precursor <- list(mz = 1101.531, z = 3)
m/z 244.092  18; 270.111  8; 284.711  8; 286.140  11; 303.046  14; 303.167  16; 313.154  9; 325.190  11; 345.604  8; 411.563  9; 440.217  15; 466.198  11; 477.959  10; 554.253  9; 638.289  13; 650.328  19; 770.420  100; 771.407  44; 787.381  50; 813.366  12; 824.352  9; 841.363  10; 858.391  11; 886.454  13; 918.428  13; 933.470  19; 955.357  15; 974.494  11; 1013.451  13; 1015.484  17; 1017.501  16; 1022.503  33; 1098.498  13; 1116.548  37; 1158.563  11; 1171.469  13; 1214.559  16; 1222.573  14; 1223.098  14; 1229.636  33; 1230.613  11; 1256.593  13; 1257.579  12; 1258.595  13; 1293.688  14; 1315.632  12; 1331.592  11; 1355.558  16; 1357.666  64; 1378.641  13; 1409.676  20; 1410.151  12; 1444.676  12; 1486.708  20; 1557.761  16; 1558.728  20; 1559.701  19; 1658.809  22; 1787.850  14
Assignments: 650.328 = y5+, 787.381 = y6+, 886.454 = y7+, 1015.484 = y8+, 1116.548 = y9+, 1229.636 = y10+, 1357.666 = y12+, 1486.708 = y13+, 1557.761 = y14+, 1658.809 = y15+, 1409.676 = y27++, 286.140 = b3+, 1258.595 = b26++, 1293.688 = y12-CH4SO+, 1256.593 = y24-H2O++
Peptide: GLDKASSNAQDGVSSVQTAEGALTEVHSM[Oxidation]LQR, high, 90%
Modified residues: oxidation on M29 | Formula: C134H224N42O53S | Share of listed intensity explained: 34% | Bond coverage: 12 of 31 | Observed mass: 3301.571 Da

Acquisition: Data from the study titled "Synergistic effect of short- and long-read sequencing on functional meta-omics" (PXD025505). Conditions of this sample: organism: human gut metagenome; material: feces; clinical group: healthy; extract: protein fraction from sequential DNA/RNA/protein extraction, in-gel tryptic digest. The peptides result from digestion with trypsin. The instrument in this experiment was Q Exactive HF.